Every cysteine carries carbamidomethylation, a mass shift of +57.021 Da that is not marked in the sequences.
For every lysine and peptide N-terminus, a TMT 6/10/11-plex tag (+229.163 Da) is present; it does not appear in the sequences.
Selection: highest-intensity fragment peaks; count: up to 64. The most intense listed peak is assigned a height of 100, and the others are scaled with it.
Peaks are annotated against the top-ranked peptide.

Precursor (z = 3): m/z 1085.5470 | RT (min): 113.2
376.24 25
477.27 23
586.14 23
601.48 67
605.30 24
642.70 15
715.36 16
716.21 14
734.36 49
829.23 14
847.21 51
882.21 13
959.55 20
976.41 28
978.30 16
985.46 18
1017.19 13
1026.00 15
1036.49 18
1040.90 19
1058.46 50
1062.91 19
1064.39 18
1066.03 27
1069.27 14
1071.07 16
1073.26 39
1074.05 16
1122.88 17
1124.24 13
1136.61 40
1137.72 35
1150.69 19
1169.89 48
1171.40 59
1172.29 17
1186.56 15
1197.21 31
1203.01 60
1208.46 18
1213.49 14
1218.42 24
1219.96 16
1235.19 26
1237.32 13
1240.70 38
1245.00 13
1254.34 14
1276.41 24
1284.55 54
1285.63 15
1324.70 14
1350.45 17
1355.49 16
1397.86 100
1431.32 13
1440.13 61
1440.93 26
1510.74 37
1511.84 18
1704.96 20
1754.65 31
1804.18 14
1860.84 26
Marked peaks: y1 = 376.24, y2 = 477.27, y3 = 605.30, y4 = 734.36, y5 = 847.21, y6 = 976.41, y8 = 1218.42, y18^2 = 1213.49, b3 = 586.14, b4 = 715.36, b7 = 1058.46, b8 = 1171.40, b9 = 1284.55, b9^2 = 642.70, b10 = 1397.86, b11 = 1510.74, b22^2 = 1440.13, b20-98^2 = 1276.41, b22-18^2 = 1431.32, b8+i = 1172.29, b9+i = 1285.63, b11+i = 1511.84
Candidate peptides: {"LNEEDEVILLLDS[Phospho]DEELELEQTK": "very strong, 99%"}
Modified residues: phosphorylation on S13
Theoretical neutral mass: 3253.6148 Da
Precursor error: +1.3 ppm
Cleavages seen: 15 of 22
From protein: Structure-specific endonuclease subunit SLX4 (SLX4, Q8IY92)
Protein positions: 1145-1167
Neutral mass: 3253.619 Da
Order not fixed by the main ion series: L1-E3, E6-V7, D12-E15, E16-L17

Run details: Sample species: Homo sapiens. Experimental condition: strain: HEK293T; material: cells; extract: phosphopeptide enrichment (Fe-NTA); fraction: 2. Peptides were produced with trypsin as the protease. These are CID spectra acquired on Orbitrap Fusion Lumos. The fragment scans are low resolution (about ±0.5 m/z).